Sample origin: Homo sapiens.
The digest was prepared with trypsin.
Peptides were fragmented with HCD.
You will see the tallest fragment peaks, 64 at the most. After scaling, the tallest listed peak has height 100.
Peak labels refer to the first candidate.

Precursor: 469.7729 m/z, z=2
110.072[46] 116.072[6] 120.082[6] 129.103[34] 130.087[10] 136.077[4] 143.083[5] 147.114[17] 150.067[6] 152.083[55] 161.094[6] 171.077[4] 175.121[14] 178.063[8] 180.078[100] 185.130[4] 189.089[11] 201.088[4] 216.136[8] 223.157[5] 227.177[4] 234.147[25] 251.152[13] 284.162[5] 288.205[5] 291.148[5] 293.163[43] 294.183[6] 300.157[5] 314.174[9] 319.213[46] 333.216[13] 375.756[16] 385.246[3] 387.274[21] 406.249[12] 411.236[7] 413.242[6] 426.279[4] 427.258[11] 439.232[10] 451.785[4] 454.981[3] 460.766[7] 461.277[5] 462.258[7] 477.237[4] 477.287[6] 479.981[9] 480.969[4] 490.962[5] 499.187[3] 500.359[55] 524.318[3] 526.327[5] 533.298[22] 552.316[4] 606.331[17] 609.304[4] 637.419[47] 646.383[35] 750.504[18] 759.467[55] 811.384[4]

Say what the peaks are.
y1 at 147.114 | y2 at 234.147 | y3 at 333.216 | y4 at 462.258 | y5 at 533.298 | y6 at 646.383 | y7 at 759.467 | b1 at 180.078 | b2 at 293.163 | b3 at 406.249 | b4 at 477.287 | b5 at 606.331 | y1-H2O at 129.103 | y1-NH3 at 130.087 | y2-H2O at 216.136 | a1 at 152.083 | p-H2O²⁺ at 460.766 | internal-LA at 185.130 | internal-AE at 201.088 | internal-LL at 227.177 | internal-AEV at 300.157 | internal-LAE at 314.174 | internal-LAEV at 413.242 | internal-LLAE at 427.258 | H immonium at 110.072

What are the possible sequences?
(+42.01)-HLLAEVSK
Estimated probability: 0.99

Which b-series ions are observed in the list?
b1, b2, b3, b4 and b5.

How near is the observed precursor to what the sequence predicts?
Theoretical m/z = 469.7689, thus error = +8.5 ppm.

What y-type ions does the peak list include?
y1, y2, y3, y4, y5, y6 and y7.

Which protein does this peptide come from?
Activity-regulated cytoskeleton-associated protein (ARC, Q7LC44), residues 48 to 55.